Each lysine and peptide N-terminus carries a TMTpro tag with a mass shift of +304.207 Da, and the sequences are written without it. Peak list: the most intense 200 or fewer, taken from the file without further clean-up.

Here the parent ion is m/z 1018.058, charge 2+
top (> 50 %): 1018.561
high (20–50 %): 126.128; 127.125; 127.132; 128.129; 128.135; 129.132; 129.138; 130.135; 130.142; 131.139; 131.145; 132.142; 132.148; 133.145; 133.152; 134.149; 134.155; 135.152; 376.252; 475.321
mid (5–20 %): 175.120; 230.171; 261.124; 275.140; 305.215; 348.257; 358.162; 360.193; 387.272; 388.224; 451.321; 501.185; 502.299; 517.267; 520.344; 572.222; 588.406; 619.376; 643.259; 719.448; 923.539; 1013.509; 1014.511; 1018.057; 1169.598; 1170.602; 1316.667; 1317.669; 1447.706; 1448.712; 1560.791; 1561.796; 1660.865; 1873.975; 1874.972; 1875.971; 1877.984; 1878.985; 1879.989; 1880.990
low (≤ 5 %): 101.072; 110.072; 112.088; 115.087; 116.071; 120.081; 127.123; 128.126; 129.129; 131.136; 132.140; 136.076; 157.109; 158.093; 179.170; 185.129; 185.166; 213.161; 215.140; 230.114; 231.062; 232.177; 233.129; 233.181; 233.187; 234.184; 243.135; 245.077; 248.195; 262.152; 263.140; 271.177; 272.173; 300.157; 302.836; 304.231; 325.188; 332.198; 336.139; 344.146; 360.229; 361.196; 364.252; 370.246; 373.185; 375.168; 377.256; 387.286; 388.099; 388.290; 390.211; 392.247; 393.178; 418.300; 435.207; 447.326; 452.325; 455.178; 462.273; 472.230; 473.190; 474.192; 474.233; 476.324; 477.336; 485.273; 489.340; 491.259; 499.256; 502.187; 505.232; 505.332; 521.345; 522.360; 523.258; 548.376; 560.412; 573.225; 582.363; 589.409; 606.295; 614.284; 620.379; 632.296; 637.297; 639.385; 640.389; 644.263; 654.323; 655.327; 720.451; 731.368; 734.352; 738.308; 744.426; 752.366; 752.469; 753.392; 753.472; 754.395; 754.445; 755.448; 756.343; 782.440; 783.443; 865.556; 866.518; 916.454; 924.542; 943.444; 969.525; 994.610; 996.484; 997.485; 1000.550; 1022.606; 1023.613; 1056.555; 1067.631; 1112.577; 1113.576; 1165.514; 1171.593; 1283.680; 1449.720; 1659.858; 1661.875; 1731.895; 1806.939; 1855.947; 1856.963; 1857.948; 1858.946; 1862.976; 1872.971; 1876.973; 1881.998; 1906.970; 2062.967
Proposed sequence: AVIMFGVPYVYTQSR (confidence 99%)
Modifications: only the fixed ones
Chemical formula: C89[13C]7H148N20[15N]2O24S
Explained intensity: 70%
Cleavages seen: 14 of 14
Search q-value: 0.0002
Source protein: General transcription and DNA repair factor IIH helicase subunit XPD (Ercc2, O08811)
Residues: 617-631
Species: Mus musculus
Order not shown by the fragments: none
What each peak is: 175.120 is y1 | 262.152 is y2 | 390.211 is y3 | 491.259 is y4 | 654.323 is y5 | 753.392 is y6 | 916.454 is y7 | 1013.509 is y8 | 1112.577 is y9 | 1169.598 is y10 | 1316.667 is y11 | 1447.706 is y12 | 1560.791 is y13 | 1659.858 is y14 | 376.252 is b1 | 475.321 is b2 | 588.406 is b3 | 719.448 is b4 | 866.518 is b5 | 923.539 is b6 | 1022.606 is b7 | 157.109 is y1-H2O | 158.093 is y1-NH3 | 373.185 is y3-NH3 | 474.233 is y4-NH3 | 637.297 is y5-NH3 | 996.484 is y8-NH3 | 348.257 is a1 | 447.326 is a2 | 560.412 is a3 | 994.610 is a7 | 1018.057 is precursor++ | 185.166 is int(VI-CO) | 213.161 is int(VI) | 230.114 is int(TQ) | 233.129 is int(PY-CO) | 261.124 is int(PY) | 263.140 is int(YV) | 336.139 is int(MFG) | 360.193 is int(VPY) | 375.168 is int(YTQ-H2O) | 393.178 is int(YTQ) | 435.207 is int(MFGV) | 523.258 is int(PYVY) | 752.366 is int(PYVYTQ) | 101.072 is Imm-Q | 112.088 is Imm-R-NH3 | 120.081 is Imm-F | 136.076 is Imm-Y | 305.215 is intact tag | 126.128 is tag reporter | 127.123 is tag reporter | 127.125 is tag reporter | 127.132 is tag reporter | 128.126 is tag reporter | 128.129 is tag reporter | 128.135 is tag reporter | 129.129 is tag reporter | 129.132 is tag reporter | 129.138 is tag reporter | 130.135 is tag reporter | 130.142 is tag reporter | 131.136 is tag reporter | 131.139 is tag reporter | 131.145 is tag reporter | 132.140 is tag reporter | 132.142 is tag reporter | 132.148 is tag reporter | 133.145 is tag reporter | 133.152 is tag reporter | 134.149 is tag reporter | 134.155 is tag reporter | 135.152 is tag reporter | 361.196 is int(VPY) 13C | 377.256 is b1 13C | 476.324 is b2 13C | 589.409 is b3 13C | 655.327 is y5 13C | 720.451 is b4 13C | 754.395 is y6 13C | 924.542 is b6 13C | 997.485 is y8-NH3 13C | 1014.511 is y8 13C | 1023.613 is b7 13C | 1113.576 is y9 13C | 1170.602 is y10 13C | 1317.669 is y11 13C | 1448.712 is y12 13C | 1449.720 is y12 13C2 | 1561.796 is y13 13C | 1660.865 is y14 13C | 1661.875 is y14 13C2
Further peaks fit a co-eluting peptide: SLNYWSNLLGMK, charge 2, m/z 1017.58; its peaks: 451.321 is y1 | 505.332 is b2 | 582.363 is y2 | 619.376 is b3 | 639.385 is y3 | 752.469 is y4 | 782.440 is b4 | 865.556 is y5

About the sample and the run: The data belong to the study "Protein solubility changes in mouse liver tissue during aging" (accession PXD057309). The biological source of the sample is Mus musculus. Experimental condition: run type: fraction series; material: liver; fraction: 22. The peptides result from digestion with trypsin. Mass spectrometer Orbitrap Exploris 480, fragmentation HCD.